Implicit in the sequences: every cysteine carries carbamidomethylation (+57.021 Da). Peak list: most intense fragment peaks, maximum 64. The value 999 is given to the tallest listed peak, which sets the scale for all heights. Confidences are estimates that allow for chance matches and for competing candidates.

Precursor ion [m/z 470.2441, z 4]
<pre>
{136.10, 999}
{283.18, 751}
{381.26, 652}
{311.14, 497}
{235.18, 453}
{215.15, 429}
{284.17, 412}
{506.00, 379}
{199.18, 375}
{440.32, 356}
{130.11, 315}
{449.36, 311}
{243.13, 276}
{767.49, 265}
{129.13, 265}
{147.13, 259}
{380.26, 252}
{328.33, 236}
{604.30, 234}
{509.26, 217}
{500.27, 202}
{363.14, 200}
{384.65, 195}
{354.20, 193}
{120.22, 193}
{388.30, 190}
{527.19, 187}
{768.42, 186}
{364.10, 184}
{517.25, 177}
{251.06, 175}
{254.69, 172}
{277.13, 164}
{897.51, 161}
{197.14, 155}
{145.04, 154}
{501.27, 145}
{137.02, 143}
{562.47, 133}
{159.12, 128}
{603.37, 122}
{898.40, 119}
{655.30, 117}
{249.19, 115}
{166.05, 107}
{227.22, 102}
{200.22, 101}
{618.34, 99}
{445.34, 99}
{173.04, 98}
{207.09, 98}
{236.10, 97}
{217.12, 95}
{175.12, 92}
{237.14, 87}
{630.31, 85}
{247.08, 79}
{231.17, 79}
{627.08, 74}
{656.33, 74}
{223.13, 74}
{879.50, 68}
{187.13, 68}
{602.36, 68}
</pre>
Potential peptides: {"YFESVEIIELHHPHK": 0.99}
Mods: none; Theoretical neutral mass: 1876.9472 Da; Bonds covered: 11 of 14; Protein: 4-hydroxy-tetrahydrodipicolinate reductase (dapB, A0QVR3); Taxon: Mycolicibacterium smegmatis
Labelled peaks: immonium Y 136.10, a2+ 283.18, y3+ 381.26, b2+ 311.14, y2+ 284.17, y8++ 506.00, b3+ or y7-H2O++ 440.32, y1-NH3+ 130.11, y7++ 449.36, y1-H2O+ 129.13, y1+ 147.13, y5++ 328.33, b4-H2O+ 509.26, y4-H2O+ or b12+++ 500.27, immonium F 120.22, b4+ 527.19, y6+ 768.42, y7+ 897.51, y9++ 562.47, b10-H2O++ 603.37, y7+ isotope 898.40, y5+ 655.30, y10++ 627.08, y7-H2O+ 879.50

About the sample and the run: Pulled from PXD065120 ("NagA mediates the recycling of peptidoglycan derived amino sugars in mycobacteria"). Sample from Mycolicibacterium smegmatis. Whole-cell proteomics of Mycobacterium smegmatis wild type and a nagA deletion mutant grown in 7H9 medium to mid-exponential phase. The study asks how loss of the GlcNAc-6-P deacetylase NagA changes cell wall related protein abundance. Recorded for this sample: material: whole cells; medium: Middlebrook 7H9; time: mid-exponential phase (OD600 0.8); genotype: nagA deletion mutant. Digestion of the proteins employed trypsin. Spectra from Orbitrap Fusion. Fragments were measured at unit resolution, so match them within 0.5 m/z.